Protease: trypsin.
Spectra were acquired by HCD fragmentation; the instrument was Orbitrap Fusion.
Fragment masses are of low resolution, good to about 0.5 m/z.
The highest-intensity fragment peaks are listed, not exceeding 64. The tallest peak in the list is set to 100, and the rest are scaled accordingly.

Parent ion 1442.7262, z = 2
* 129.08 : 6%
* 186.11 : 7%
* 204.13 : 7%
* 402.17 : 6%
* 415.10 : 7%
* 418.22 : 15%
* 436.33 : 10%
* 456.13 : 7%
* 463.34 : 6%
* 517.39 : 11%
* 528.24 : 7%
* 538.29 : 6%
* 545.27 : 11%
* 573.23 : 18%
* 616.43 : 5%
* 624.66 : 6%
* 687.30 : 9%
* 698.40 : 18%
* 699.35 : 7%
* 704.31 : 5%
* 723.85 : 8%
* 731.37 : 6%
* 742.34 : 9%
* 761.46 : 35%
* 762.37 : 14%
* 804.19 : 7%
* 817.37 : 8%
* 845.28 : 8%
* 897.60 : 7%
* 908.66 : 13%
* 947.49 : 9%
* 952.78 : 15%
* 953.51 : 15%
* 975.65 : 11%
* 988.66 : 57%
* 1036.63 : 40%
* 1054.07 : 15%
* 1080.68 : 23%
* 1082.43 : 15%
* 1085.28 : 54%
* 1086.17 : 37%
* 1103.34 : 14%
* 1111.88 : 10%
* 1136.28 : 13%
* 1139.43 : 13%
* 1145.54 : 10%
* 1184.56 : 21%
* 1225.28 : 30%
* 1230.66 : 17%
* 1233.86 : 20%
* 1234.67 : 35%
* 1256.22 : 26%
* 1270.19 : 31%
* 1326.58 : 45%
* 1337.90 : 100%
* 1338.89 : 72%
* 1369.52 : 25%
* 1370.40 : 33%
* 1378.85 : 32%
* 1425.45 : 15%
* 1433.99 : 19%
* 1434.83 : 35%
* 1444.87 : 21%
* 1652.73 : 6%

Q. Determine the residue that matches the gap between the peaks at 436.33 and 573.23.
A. The gap amounts to 136.90; the matching residue is histidine (H) at residue mass 137.06.

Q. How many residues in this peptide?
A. Residue count: 25.

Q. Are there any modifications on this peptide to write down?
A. Nope.

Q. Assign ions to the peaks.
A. 1085.28: b10-H2O; 1326.58: b23^2; 1036.63: y9; 1086.17: b10-H2O+i; 761.46: y7; 1225.28: y21^2; 1184.56: b20^2; 1433.99: parent-H2O^2; 573.23: b5; 418.22: y4 or b4-H2O; 1103.34: b10; 762.37: y7+i; 908.66: y8; 545.27: a5; 517.39: y5; 436.33: b4; 687.30: b6; 845.28: b8; 817.37: a8; 186.11: b2; 129.08: y1-H2O

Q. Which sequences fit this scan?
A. GQLHHNTGEETRLEMDKFPFVALSK (prob. 0.99)

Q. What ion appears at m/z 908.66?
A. You are looking at y8 at m/z 908.66, which corresponds to the last 8 residues (FPFVALSK), charge 1+.

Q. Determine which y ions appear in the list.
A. y5, y7, y8, y9 and y21.